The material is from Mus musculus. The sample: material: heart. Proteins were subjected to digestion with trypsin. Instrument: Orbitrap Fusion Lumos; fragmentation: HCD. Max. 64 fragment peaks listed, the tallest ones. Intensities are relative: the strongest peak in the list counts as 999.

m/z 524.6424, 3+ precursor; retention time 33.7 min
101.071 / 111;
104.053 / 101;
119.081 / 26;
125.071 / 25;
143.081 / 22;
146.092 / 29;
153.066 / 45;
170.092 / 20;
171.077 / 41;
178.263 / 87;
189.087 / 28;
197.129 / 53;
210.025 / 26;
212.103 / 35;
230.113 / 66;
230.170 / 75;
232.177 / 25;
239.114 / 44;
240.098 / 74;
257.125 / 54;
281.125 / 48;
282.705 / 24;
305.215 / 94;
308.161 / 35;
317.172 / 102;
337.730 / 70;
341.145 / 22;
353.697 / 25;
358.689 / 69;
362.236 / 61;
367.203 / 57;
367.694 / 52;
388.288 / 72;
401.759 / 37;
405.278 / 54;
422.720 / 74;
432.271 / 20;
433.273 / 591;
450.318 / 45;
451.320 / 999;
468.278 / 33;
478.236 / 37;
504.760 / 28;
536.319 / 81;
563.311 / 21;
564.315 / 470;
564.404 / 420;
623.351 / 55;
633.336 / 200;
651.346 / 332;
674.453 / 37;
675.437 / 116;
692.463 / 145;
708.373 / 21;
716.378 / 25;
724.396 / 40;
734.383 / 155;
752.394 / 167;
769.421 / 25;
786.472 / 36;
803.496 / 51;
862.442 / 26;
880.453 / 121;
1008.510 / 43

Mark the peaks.
101.071 (imm(Q)); 104.053 (imm(M)); 171.077 (internal-ST-H2O); 189.087 (internal-ST); 212.103 (internal-TQ-H2O); 230.113 (internal-TQ); 257.125 (internal-QQ); 282.705 (y2²⁺); 305.215 (whole tag); 362.236 (b1); 405.278 (a2); 433.273 (b2); 451.320 (y1); 536.319 (a3); 564.315 (b3); 564.404 (y2); 623.351 (a4); 633.336 (b4-H2O); 651.346 (b4); 674.453 (y3-H2O); 675.437 (y3-NH3); 692.463 (y3); 724.396 (a5); 734.383 (b5-H2O); 752.394 (b5); 803.496 (y4-NH3); 862.442 (b6-H2O); 880.453 (b6); 1008.510 (b7)

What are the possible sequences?
[TMTpro]-GAMSTQQIK[TMTpro] (99%)

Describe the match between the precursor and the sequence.
m/z calculated: 524.6405. Resulting error: +3.5 ppm.

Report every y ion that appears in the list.
y1, y2 and y3.